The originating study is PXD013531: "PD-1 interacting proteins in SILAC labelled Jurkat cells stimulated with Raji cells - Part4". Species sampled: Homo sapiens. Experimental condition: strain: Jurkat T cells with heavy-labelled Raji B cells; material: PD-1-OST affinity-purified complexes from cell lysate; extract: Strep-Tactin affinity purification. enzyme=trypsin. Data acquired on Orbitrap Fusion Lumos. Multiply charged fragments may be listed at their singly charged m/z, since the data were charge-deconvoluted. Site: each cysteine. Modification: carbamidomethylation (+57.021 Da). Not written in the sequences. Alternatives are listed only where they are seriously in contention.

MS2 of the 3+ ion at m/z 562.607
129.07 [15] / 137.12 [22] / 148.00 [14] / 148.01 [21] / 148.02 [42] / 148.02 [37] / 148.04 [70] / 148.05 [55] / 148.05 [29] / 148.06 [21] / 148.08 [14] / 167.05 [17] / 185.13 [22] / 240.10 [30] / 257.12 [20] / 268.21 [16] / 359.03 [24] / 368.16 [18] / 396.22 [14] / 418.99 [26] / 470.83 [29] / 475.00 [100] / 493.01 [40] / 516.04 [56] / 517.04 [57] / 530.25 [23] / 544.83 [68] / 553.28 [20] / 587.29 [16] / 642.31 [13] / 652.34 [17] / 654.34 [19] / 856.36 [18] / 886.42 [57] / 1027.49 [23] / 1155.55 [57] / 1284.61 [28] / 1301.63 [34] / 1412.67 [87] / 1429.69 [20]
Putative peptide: QQQQQQQHQQPNR(+10) (0.99)
Elemental formula: C60[13C]6H106N24[15N]4O24 | Intensity explained: 23% | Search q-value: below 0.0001 | Protein match: GRB10-interacting GYF protein 2 (GIGYF2, Q6Y7W6) | Protein positions: 1016-1028 | Organism: Homo sapiens | Neutral mass: 1684.799 Da
Annotation: y1 at 185.13, y3 at 396.22, y5 at 652.34, y9++ at 587.29, y10 at 1301.63, y11 at 1429.69, b2 at 257.12, y10-NH3 at 1284.61, y11-NH3 at 1412.67, b2-NH3 at 240.10, b3-NH3 at 368.16